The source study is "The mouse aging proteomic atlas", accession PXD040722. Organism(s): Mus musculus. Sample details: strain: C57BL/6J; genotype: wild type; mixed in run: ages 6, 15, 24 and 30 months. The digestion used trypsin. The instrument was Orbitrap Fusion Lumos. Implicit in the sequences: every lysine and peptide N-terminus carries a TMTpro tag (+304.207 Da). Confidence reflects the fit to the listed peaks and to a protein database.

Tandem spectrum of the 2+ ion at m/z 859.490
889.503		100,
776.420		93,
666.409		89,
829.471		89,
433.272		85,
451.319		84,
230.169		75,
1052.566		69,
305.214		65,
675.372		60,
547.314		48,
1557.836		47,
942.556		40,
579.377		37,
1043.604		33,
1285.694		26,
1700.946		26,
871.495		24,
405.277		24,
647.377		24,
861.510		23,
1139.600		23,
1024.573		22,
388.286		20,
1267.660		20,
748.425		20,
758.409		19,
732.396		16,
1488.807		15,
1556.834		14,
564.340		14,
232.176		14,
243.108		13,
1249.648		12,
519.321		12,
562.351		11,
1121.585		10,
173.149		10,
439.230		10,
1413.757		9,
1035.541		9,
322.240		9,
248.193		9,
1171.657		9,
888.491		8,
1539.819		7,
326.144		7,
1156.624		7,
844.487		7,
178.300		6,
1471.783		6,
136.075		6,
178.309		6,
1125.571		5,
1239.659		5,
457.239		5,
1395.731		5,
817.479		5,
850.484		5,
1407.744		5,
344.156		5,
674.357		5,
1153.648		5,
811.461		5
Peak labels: b5 at 889.50 | b4 at 776.42 | y3 at 666.41 | y4 at 829.47 | b1 at 433.27 | y1 at 451.32 | b6 at 1052.57 | intact tag at 305.21 | b3 at 675.37 | b2 at 547.31 | y5 at 942.56 | y2 at 579.38 | y6 at 1043.60 | y8 at 1285.69 | b5-18 at 871.50 | a1 at 405.28 | a3 at 647.38 | a5 at 861.51 | b7 at 1139.60 | a6 at 1024.57 | b8 at 1267.66 | a4 at 748.43 | b4-18 at 758.41 | int(NQ) at 243.11 | b8-18 at 1249.65 | a2 at 519.32 | y2-17 at 562.35 | b7-18 at 1121.59 | b6-17 at 1035.54 | y7 at 1171.66 | int(NQT-18) at 326.14 | imm Y at 136.08 | a8 at 1239.66 | int(NQTL) at 457.24 | p-18^2 at 850.48 | int(NQT) at 344.16 | y7-18 at 1153.65 | y4-18 at 811.46
Plausible peptides:
1) QNQTLYSQK | 99%
PTMs: only the fixed ones | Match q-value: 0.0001 | Organism: Mus musculus | Neutral mass: 1716.965 Da | Stretches of unproven order: none